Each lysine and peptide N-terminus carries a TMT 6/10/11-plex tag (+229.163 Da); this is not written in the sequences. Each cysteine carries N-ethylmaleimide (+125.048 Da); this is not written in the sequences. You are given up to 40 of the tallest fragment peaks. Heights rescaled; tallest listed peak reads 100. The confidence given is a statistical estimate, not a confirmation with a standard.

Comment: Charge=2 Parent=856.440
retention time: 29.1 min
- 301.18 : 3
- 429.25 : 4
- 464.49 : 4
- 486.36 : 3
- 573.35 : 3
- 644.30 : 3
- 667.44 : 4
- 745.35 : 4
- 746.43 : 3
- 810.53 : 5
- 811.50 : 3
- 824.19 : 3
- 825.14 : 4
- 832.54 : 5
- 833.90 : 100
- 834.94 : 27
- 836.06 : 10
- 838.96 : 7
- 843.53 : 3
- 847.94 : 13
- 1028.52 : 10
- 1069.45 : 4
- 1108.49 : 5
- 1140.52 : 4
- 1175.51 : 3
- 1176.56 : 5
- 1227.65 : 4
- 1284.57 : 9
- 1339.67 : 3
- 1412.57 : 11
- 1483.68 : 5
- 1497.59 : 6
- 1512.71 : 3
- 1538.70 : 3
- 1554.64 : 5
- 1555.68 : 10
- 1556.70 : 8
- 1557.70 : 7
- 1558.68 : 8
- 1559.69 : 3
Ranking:
1. AGAGSATLS(+27.99)MAYAGAR (very low, 35%)
Measured neutral mass: 1710.865 Da
Peak identities:
- 301.18 : 3 <b1>
- 429.25 : 4 <b3>
- 464.49 : 4 <unknown>
- 486.36 : 3 <b4>
- 573.35 : 3 <b5>
- 644.30 : 3 <b6>
- 667.44 : 4 <unknown>
- 745.35 : 4 <b7>
- 746.43 : 3 <unknown>
- 810.53 : 5 <unknown>
- 811.50 : 3 <unknown>
- 824.19 : 3 <unknown>
- 825.14 : 4 <unknown>
- 832.54 : 5 <unknown>
- 833.90 : 100 <unknown>
- 834.94 : 27 <unknown>
- 836.06 : 10 <unknown>
- 838.96 : 7 <unknown>
- 843.53 : 3 <unknown>
- 847.94 : 13 <unknown>
- 1028.52 : 10 <unknown>
- 1069.45 : 4 <unknown>
- 1108.49 : 5 <unknown>
- 1140.52 : 4 <unknown>
- 1175.51 : 3 <b11>
- 1176.56 : 5 <unknown>
- 1227.65 : 4 <unknown>
- 1284.57 : 9 <unknown>
- 1339.67 : 3 <unknown>
- 1412.57 : 11 <unknown>
- 1483.68 : 5 <unknown>
- 1497.59 : 6 <unknown>
- 1512.71 : 3 <unknown>
- 1538.70 : 3 <unknown>
- 1554.64 : 5 <unknown>
- 1555.68 : 10 <unknown>
- 1556.70 : 8 <unknown>
- 1557.70 : 7 <unknown>
- 1558.68 : 8 <unknown>
- 1559.69 : 3 <unknown>

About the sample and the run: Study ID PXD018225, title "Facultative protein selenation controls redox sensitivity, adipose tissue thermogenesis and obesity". The sample under study is from Mus musculus. The proteins underwent trypsin digestion. Measured on LTQ Orbitrap Velos (CID). MS2 resolution: low (0.5 m/z tolerance).